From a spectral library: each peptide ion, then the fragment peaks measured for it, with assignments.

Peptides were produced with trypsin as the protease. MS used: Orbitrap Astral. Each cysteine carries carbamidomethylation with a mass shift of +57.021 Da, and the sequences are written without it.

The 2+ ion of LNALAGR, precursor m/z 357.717
[175.119,3] y1
[183.113,2]
[228.134,3] b2
[268.996,3]
[269.996,5]
[303.177,5] y3
[324.986,6]
[326.965,6]
[341.017,100]
[343.014,7]
[367.234,3]
[416.260,4] y4
[487.298,11] y5
[601.340,12] y6
Reliability: very likely, 95%